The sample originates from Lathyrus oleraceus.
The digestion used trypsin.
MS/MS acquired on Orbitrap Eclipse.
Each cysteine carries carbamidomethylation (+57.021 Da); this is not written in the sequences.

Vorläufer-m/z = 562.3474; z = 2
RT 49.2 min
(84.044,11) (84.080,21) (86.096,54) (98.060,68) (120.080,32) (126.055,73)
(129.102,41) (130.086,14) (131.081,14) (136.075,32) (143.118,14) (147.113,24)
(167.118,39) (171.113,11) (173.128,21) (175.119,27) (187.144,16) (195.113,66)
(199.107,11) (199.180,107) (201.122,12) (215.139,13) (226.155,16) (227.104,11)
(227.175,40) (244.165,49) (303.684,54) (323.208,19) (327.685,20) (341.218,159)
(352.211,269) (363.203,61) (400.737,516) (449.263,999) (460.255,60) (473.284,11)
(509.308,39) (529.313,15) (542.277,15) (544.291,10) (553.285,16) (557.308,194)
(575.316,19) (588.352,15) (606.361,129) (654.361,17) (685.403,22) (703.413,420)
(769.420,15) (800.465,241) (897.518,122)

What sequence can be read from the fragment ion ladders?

The 2+ precursor ion, m/z 562.3474, has neutral mass 1122.680 Da.

y ions in order from the C-terminus, measured from water plus a proton (19.018):
y1 147.113: +128.095 = K
y2 244.165: +97.052 = P
y3 341.218: +97.053 = P
y5 509.308: +168.090 = a gap that fits A + P (order open)
y6 606.361: +97.053 = P
y7 703.413: +97.052 = P
y8 800.465: +97.052 = P
y9 897.518: +97.053 = P
Going from the last y ion to the whole peptide (MH+): 226.17 = tentatively L/I + L/I

From these steps alone: <226.17>PPPP<168.090>PPK.

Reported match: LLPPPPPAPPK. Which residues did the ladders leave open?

226.17: LL, 226.168 by calculation
168.090: PA, 168.090 by calculation
The peptide's calculated mass is 1122.680 Da.

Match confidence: 0.99
Annotated peaks: 84.080 is Imm-K-17 | 86.096 is Imm-L/I | 129.102 is y1-18 | 130.086 is y1-17 | 147.113 is y1 | 167.118 is internal-PP-28 | 195.113 is internal-PP | 199.180 is a2 | 226.155 is y2-18 | 227.175 is b2 | 244.165 is y2 | 303.684 is y6^2 | 323.208 is y3-18 | 341.218 is y3 | 352.211 is y7^2 | 363.203 is internal-PPPA | 400.737 is y8^2 | 449.263 is y9^2 | 460.255 is internal-PPPPA | 509.308 is y5 | 557.308 is internal-PPPPPA | 606.361 is y6 | 703.413 is y7 | 800.465 is y8 | 897.518 is y9